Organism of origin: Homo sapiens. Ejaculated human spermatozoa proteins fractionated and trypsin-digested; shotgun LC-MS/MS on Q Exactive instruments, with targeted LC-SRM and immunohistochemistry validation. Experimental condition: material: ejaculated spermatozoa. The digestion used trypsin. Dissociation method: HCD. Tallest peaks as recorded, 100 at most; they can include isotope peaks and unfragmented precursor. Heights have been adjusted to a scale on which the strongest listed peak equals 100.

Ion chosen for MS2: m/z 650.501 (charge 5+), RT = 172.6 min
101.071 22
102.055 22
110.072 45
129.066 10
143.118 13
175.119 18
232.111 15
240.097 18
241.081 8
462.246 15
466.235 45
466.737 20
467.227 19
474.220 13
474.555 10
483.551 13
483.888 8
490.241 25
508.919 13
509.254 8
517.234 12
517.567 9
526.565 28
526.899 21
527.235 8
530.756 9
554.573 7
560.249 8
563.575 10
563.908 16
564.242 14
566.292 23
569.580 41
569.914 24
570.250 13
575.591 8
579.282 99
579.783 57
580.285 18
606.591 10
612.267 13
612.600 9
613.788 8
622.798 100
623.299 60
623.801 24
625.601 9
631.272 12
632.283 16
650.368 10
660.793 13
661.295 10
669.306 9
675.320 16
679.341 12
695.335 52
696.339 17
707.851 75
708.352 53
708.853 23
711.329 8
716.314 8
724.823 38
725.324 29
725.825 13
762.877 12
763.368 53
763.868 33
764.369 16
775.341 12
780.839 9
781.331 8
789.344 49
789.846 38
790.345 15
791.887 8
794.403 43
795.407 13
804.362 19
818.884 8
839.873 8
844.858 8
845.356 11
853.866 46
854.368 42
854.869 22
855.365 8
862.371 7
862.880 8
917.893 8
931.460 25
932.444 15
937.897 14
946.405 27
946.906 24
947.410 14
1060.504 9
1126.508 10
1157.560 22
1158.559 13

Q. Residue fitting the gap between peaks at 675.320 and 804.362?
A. The residue mass of glutamate (E) is 129.043, which matches the gap of 129.042.

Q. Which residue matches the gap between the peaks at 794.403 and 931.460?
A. They sit 137.057 apart, and that matches histidine (H) (residue mass 137.059).

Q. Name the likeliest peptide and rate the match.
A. [Gln->pyro-Glu]-QQLHGQEQGHHGQEEQGLSPEHVEVYER (0.99)

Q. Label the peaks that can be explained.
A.
101.071,immonium Q
102.055,immonium E
110.072,immonium H
175.119,y1
240.097,b2
462.246,a4
466.235,y7^2
466.737,y7^2 isotope
467.227,y3
483.551,b13^3
483.888,b13^3 isotope
490.241,b4
526.565,b14^3
526.899,b14^3 isotope
527.235,b14^3 2nd isotope
530.756,y8^2
566.292,y4
569.580,b15^3
569.914,b15^3 isotope
570.250,b15^3 2nd isotope
579.282,y9^2
579.783,y9^2 isotope
580.285,y9^2 2nd isotope
612.267,b16^3
612.600,b16^3 isotope
613.788,y10-H2O^2
622.798,y10^2
623.299,y10^2 isotope
623.801,y10^2 2nd isotope
631.272,b17^3
632.283,b11^2
660.793,b12^2
661.295,b12^2 isotope
675.320,b6
679.341,y11^2
695.335,y5
696.339,y5 isotope
707.851,y12^2
708.352,y12^2 isotope
708.853,y12^2 2nd isotope
716.314,b13-NH3^2
724.823,b13^2
725.324,b13^2 isotope
725.825,b13^2 2nd isotope
762.877,y13-H2O^2
763.368,y13-NH3^2
763.868,y13-NH3^2 isotope
764.369,y13-NH3^2 2nd isotope
780.839,b14-NH3^2
789.344,b14^2
789.846,b14^2 isotope
790.345,b14^2 2nd isotope
794.403,y6
795.407,y6 isotope
804.362,b7
844.858,b15-H2O^2
845.356,b15-NH3^2
853.866,b15^2
854.368,b15^2 isotope
854.869,b15^2 2nd isotope
855.365,b15^2 3rd isotope
917.893,b16^2
931.460,y7
937.897,b17-NH3^2
946.405,b17^2
946.906,b17^2 isotope
947.410,b17^2 2nd isotope
1060.504,y8
1126.508,b10
1157.560,y9
1158.559,y9 isotope

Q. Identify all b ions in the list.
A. b2, b4, b6, b7, b10, b11, b12, b13, b14, b15, b16 and b17.

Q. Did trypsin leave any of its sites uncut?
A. No site was missed.